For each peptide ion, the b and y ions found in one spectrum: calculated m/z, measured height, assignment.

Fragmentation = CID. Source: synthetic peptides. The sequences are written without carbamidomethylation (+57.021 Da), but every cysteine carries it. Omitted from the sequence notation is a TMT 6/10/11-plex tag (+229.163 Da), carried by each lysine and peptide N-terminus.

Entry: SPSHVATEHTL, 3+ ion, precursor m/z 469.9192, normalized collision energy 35
233.150	11	y_2
317.202	3	b_1
319.677	98	b_4^2+
336.172	5	y_6^2+
369.211	100	b_5^2+
370.208	13	y_3
385.706	5	y_7^2+
404.729	53	b_6^2+
414.255	21	b_2
454.235	10	y_8^2+
455.253	50	b_7^2+
497.751	2	y_9^2+
499.251	3	y_4
501.287	21	b_3
519.775	15	b_8^2+
546.278	3	y_10^2+
588.304	45	b_9^2+
600.299	11	y_5
638.346	26	b_4
671.336	45	y_6
770.404	15	y_7
808.451	3	b_6

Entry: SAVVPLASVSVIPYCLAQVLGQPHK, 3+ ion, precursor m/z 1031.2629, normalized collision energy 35
317.202	3	b_1
369.727	2	y_4^2+
376.276	13	y_1
388.239	9	b_2
398.237	5	y_5^2+
454.779	2	y_6^2+
487.308	24	b_3
504.314	2	y_7^2+
513.335	8	y_2
568.343	2	y_8^2+
586.376	80	b_4
603.861	1	y_9^2+
610.387	74	y_3
660.404	1	y_10^2+
683.429	2	b_5
738.446	4	y_4
740.419	3	y_11^2+
795.467	37	y_5
796.513	40	b_6
867.550	21	b_7
908.552	26	y_6
927.019	2	y_14^2+
954.582	9	b_8
976.553	3	y_15^2+
1007.620	12	y_7
1053.651	10	b_9
1135.678	4	y_8
1140.683	8	b_10
1148.638	1	y_19^2+
1206.716	5	y_9
1239.751	21	b_11
1253.706	9	y_21^2+
1319.800	3	y_10
1352.835	100	b_12
1612.951	2	b_14
1739.946	7	y_13

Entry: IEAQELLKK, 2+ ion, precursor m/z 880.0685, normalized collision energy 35
343.254	29	b_1
376.276	47	y_1
472.297	89	b_2
543.334	42	b_3
544.876	13	y_5^2+
608.905	5	y_6^2+
644.424	58	y_7^2+
671.393	42	b_4
692.434	60	b_8^2+
708.945	35	y_8^2+
733.534	85	y_2
800.435	100	b_5
846.618	50	y_3
913.519	62	b_6
959.702	55	y_4
1026.603	61	b_7
1088.744	47	y_5
1216.803	35	y_6
1287.840	76	y_7
1383.861	57	b_8
1416.883	47	y_8

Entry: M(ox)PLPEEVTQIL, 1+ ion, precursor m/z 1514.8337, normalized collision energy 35
587.342	9	b_3
684.395	4	b_4
813.438	4	b_5
928.499	9	y_8
942.480	10	b_6
1041.549	20	b_7
1138.635	23	y_10
1142.596	10	b_8
1270.655	39	b_9
1383.739	100	b_10

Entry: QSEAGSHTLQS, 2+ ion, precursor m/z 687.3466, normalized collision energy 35
234.108	2	y_2
347.193	1	y_3
358.229	1	b_1
445.261	1	b_2
448.240	1	y_4
463.730	7	b_7^2+
514.254	26	b_8^2+
570.796	28	b_9^2+
574.303	6	b_3
585.299	4	y_5
634.825	100	b_10^2+
645.341	4	b_4
672.331	4	y_6
702.362	2	b_5
729.353	1	y_7
789.394	6	b_6
800.390	2	y_8
926.453	10	b_7
1027.501	6	b_8
1140.585	6	b_9

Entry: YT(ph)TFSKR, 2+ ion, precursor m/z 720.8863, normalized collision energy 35
393.234	17	b_1
434.266	3	y_5^2+
532.377	13	y_2
574.248	11	b_2
619.409	7	y_3
633.830	6	b_6^2+
675.295	5	b_3
766.477	21	y_4
822.364	4	b_4
867.525	100	y_5
909.396	1	b_5
1048.539	3	y_6
1266.654	9	b_6